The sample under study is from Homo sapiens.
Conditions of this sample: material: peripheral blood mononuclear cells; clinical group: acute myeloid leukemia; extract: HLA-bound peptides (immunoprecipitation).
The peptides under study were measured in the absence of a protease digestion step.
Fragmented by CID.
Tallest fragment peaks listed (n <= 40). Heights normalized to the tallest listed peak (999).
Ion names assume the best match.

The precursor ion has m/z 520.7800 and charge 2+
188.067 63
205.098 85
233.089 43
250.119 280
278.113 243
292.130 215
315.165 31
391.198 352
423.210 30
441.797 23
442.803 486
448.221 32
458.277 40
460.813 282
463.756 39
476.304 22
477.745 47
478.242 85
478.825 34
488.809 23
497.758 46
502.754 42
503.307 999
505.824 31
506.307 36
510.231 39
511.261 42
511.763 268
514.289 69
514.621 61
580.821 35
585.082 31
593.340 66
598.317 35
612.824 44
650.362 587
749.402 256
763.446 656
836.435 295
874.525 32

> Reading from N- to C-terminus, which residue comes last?
R (arginine).

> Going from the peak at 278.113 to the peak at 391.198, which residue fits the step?
A gap of 113.085 fits leucine or isoleucine (L/I), residue mass 113.084.

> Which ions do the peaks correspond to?
y4 (506.307), y5 (593.340), y6 (650.362), y7 (763.446), y8^2 (463.756), b2 (278.113), b3 (391.198), b4 (448.221), a2 (250.119), internal GSF (292.130)

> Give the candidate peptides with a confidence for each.
NYIGSFLAR
Conf.: confident
Could also be: none close

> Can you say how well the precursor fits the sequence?
Calculated m/z: 520.7798; error: +0.4 ppm.

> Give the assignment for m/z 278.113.
m/z: 278.113 | Ion: b2 | Description: the first 2 residues (NY), charge 1+

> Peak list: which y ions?
y4, y5, y6, y7 and y8.

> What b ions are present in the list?
b2, b3 and b4.